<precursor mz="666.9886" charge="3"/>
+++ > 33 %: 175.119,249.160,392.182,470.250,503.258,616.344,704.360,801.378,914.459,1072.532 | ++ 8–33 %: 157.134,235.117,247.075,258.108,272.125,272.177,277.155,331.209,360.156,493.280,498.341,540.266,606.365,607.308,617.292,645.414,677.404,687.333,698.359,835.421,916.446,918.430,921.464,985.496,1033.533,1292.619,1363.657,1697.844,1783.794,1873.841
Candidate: YLDMLAGYSALNFGHGNR (prob. 0.99)
Formula: C89H131N25O26S
Calculated monoisotopic mass: 1997.9418 Da
Precursor error: +1.1 ppm
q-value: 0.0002
Taxon: Streptomyces rimosus
Precursor neutral mass: 1997.944 Da
Annotated peaks: y1 = 175.119, a2 = 249.160, b2 = 277.155, internal-LDM = 360.156, b3 = 392.182, y5 = 540.266, y6 = 687.333, y7 = 801.378, y8 = 914.459, y9 = 985.496, y10 = 1072.532, y12 = 1292.619, y13 = 1363.657

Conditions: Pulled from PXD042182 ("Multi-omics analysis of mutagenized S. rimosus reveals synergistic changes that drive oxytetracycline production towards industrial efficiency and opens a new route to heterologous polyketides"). Derived from Streptomyces rimosus subsp. rimosus. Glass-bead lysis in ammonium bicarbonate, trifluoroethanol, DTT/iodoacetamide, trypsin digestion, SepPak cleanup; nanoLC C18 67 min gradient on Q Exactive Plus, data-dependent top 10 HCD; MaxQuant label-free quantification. Sample conditions: material: cells. The protease used was trypsin. Processing: isotope clusters collapsed and converted to charge 1; other peaks left as measured.